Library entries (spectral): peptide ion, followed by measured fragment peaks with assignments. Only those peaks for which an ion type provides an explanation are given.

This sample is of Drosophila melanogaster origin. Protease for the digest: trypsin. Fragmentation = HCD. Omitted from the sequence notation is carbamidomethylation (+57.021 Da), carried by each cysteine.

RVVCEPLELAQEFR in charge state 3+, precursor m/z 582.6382
1) 101.072 | 11 imm(Q)
2) 102.056 | 21 imm(E)
3) 120.082 | 47 imm(F)
4) 175.120 | 21 y1
5) 322.189 | 20 y2
6) 340.187 | 8 EPL internal
7) 355.246 | 16 b3
8) 451.231 | 10 y3
9) 515.277 | 11 b4
10) 579.290 | 31 y4
11) 616.326 | 23 y10++
12) 644.320 | 100 b5
13) 650.328 | 52 y5
14) 763.411 | 50 y6
15) 826.466 | 12 a7
16) 854.459 | 21 b7
17) 874.446 | 8 y7-H2O
18) 892.457 | 45 y7
19) 955.505 | 8 a8
20) 983.502 | 40 b8
Match confidence: near certain, 99%

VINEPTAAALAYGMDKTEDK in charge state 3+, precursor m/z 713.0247
1) 129.103 | 8 y1-H2O
2) 130.087 | 4 y1-NH3
3) 136.076 | 9 imm(Y)
4) 147.113 | 9 y1
5) 157.134 | 5 AL-CO internal
6) 171.113 | 5 PT-CO internal
7) 181.098 | 6 PT-H2O internal
8) 185.129 | 12 AL internal
9) 185.166 | 100 a2
10) 199.109 | 7 PT internal
11) 213.161 | 32 b2
12) 216.099 | 14 NE-CO internal
13) 226.083 | 14 NE-H2O internal
14) 228.135 | 8 IN internal
15) 244.094 | 24 NE internal
16) 244.130 | 4 y2-H2O
17) 252.135 | 10 PTA-H2O internal
18) 262.141 | 12 y2
19) 270.146 | 10 PTA internal
20) 327.204 | 23 b3
21) 341.183 | 14 PTAA internal
22) 357.178 | 5 INE internal
23) 412.220 | 13 PTAAA internal
24) 428.250 | 4 a4
25) 456.247 | 5 b4
26) 492.231 | 6 y4
27) 525.305 | 10 PTAAAL internal
28) 620.328 | 11 y5
29) 735.356 | 6 y6
30) 742.360 | 6 y14++
31) 841.413 | 37 y16++
32) 866.397 | 5 y7
33) 896.931 | 4 y17-H2O++
34) 923.418 | 29 y8
35) 962.957 | 9 y18++
36) 1086.481 | 34 y9
37) 1157.519 | 41 y10
38) 1270.604 | 24 y11
39) 1341.640 | 22 y12
40) 1412.678 | 12 y13
41) 1483.712 | 6 y14
42) 1681.824 | 5 y16
Match confidence: near certain, 99%

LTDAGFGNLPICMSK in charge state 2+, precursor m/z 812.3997
1) 120.081 | 81 imm(F)
2) 129.103 | 41 y1-H2O
3) 130.087 | 15 y1-NH3
4) 147.113 | 19 y1
5) 187.145 | 27 a2
6) 197.130 | 25 b2-H2O
7) 215.140 | 25 b2
8) 234.146 | 23 y2
9) 244.094 | 15 DAG internal
10) 312.156 | 24 b3-H2O
11) 330.167 | 16 b3
12) 391.162 | 9 DAGF internal
13) 525.219 | 32 y4
14) 638.302 | 12 y5
15) 735.356 | 100 y6
16) 848.439 | 19 y7
17) 1019.507 | 51 y9
18) 1166.573 | 16 y10
19) 1223.595 | 29 y11
20) 1409.658 | 10 y13
Match confidence: near certain, 99%

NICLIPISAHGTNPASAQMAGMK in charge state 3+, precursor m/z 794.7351
1) 129.103 | 11 y1-H2O
2) 130.087 | 5 y1-NH3
3) 133.044 | 16 imm(C(cam))
4) 147.114 | 12 y1
5) 183.150 | 5 IP-CO internal
6) 200.140 | 100 a2
7) 211.146 | 4 IP internal
8) 228.135 | 29 b2
9) 246.128 | 22 IC-CO internal
10) 274.123 | 42 IC internal
11) 298.178 | 5 PIS internal
12) 335.176 | 9 y3
13) 369.217 | 4 PISA internal
14) 387.208 | 18 ICL internal
15) 388.167 | 38 b3
16) 406.214 | 8 y4
17) 473.255 | 5 a4
18) 501.252 | 21 b4
19) 506.272 | 11 PISAH internal
20) 537.254 | 9 y5
21) 665.314 | 4 y6
22) 736.351 | 6 y7
23) 823.381 | 12 y8
24) 875.928 | 4 y18-H2O++
25) 884.931 | 44 y18++
26) 941.476 | 4 y19++
27) 991.474 | 19 y10
28) 1078.024 | 4 y21++
29) 1105.524 | 9 y11
30) 1206.565 | 5 y12
31) 1263.586 | 17 y13
32) 1400.651 | 7 y14
33) 1401.654 | 7 y14 isotope
34) 1558.707 | 6 y16
35) 1768.855 | 5 y18
Match confidence: near certain, 99%

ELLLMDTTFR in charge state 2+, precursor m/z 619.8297
1) 102.056 | 3 a1
2) 120.081 | 7 imm(F)
3) 158.093 | 2 y1-NH3
4) 175.120 | 15 y1
5) 199.181 | 16 LL-CO internal
6) 215.140 | 64 a2
7) 217.137 | 3 LM-CO internal
8) 225.124 | 11 b2-H2O
9) 227.176 | 9 LL internal
10) 243.135 | 60 b2
11) 245.132 | 1 LM internal
12) 305.162 | 4 y2-NH3
13) 322.188 | 3 y2
14) 338.208 | 19 b3-H2O
15) 356.219 | 18 b3
16) 406.210 | 2 y3-NH3
17) 423.236 | 5 y3
18) 451.292 | 4 b4-H2O
19) 469.304 | 2 b4
20) 524.285 | 38 y4
21) 622.287 | 2 y5-NH3
22) 639.312 | 45 y5
23) 752.341 | 3 y6-H2O
24) 770.353 | 100 y6
25) 865.429 | 2 y7-H2O
26) 883.438 | 74 y7
27) 996.522 | 41 y8
Match confidence: near certain, 99%